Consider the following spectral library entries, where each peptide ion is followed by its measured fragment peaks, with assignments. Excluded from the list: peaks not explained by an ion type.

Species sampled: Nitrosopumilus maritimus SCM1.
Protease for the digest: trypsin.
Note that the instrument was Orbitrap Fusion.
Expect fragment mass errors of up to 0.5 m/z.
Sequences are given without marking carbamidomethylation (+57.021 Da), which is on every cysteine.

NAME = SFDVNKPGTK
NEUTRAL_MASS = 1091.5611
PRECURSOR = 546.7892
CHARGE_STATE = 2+
120.14 7 (imm. F)
129.15 10 (y1-H2O)
147.15 11 (y1)
207.13 100 (a2)
235.10 23 (b2)
350.17 38 (b3)
351.22 7 (b3 isotope)
372.26 6 (y7(2+))
384.25 5 (y4-H2O)
402.35 39 (y4)
403.32 11 (y4 isotope)
421.29 4 (a4)
429.83 15 (y8(2+))
449.29 3 (b4)
503.31 12 (y9(2+))
530.39 9 (y5)
537.86 7 (precursor-H2O(2+))
627.39 4 (y6-NH3)
644.45 33 (y6)
645.42 11 (y6 isotope)
743.47 20 (y7)
744.52 9 (y7 isotope)
840.50 4 (y8-H2O)
841.47 9 (y8-NH3)
858.52 69 (y8)
859.52 30 (y8 isotope)
END
ID confidence: firm